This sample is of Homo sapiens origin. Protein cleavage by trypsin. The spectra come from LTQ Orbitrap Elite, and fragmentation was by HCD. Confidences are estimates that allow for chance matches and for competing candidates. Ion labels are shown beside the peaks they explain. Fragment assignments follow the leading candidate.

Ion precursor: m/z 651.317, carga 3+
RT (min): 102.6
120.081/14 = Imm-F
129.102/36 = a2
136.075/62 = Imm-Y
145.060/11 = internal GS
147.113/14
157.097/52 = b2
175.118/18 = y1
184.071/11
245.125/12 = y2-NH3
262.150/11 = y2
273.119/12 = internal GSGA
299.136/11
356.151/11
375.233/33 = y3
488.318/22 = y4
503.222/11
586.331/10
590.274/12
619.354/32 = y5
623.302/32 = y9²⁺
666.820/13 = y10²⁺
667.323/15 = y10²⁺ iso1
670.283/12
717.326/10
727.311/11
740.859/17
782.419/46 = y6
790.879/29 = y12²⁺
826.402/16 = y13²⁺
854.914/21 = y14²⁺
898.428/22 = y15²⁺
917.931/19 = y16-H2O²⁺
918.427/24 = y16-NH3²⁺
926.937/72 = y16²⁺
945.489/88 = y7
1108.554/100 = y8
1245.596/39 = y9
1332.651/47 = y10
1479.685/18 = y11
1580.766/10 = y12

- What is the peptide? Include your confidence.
  VGSGATFSHYYYMILSR (confidence 99%)

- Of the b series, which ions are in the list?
  b2.

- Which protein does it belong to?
  Complement C4-A (C4A, P0C0L4), residues 496 to 512; the same sequence is also encoded elsewhere (other genes: 1).